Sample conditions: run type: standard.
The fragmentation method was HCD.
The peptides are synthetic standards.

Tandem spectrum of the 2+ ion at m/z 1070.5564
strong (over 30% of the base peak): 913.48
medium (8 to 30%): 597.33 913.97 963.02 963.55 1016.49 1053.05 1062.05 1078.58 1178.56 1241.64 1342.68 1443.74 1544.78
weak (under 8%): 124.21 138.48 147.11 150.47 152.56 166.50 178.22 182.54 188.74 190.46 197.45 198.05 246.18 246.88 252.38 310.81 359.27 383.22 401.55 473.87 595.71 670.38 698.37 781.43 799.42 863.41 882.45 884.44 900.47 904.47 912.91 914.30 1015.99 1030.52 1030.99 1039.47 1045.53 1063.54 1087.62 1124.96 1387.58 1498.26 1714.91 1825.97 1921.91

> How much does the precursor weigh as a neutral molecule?
The value is 2139.098 Da, the product of (m/z − 1.00728) and 2.

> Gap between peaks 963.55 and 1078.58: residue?
The two peaks differ by 115.03; this matches aspartate (D), residue mass 115.03.

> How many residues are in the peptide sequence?
Length: 20 residues.

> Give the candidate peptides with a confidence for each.
SQVPALTTTYDPSSGYIIVK
Match probability: 90%

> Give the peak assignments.
147.11 y1; 246.18 y2; 359.27 y3; 882.45 b9-NH3; 904.47 y17-H2O(2+); 913.48 y17(2+); 963.02 y18(2+); 963.55 y9; 1045.53 b10-NH3; 1062.05 parent-NH3(2+); 1078.58 y10; 1241.64 y11; 1342.68 y12; 1443.74 y13; 1544.78 y14; 1825.97 y17

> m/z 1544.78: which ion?
The ion observed at m/z 1544.78 is y14. It represents the last 14 residues (TTTYDPSSGYIIVK), charge 1+.